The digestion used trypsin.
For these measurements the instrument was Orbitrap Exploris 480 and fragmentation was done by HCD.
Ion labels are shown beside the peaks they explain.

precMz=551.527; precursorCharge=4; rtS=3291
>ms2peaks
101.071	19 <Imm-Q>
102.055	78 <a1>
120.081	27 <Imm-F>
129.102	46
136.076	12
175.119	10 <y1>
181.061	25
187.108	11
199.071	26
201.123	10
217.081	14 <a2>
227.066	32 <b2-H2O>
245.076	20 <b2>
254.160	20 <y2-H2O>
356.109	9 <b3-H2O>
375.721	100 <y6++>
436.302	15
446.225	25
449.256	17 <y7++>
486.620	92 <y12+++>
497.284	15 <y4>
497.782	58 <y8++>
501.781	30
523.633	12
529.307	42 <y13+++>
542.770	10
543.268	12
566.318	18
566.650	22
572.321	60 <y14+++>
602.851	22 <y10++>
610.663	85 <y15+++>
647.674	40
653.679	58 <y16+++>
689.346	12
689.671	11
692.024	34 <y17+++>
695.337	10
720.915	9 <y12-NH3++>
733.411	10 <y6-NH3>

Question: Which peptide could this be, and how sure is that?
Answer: EDEDEQPRPIPFPRPQPR (99%)

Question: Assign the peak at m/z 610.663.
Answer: mz=610.663; ion=y15+++; description=the last 15 residues (DEQPRPIPFPRPQPR), charge 3+

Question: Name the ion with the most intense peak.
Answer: The signal at m/z 375.721 corresponds to y6++, namely the last 6 residues (PRPQPR), charge 2+.

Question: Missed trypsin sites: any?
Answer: It has none.

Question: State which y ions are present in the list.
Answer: y1, y4, y6, y7, y8, y10, y12, y13, y14, y15, y16 and y17.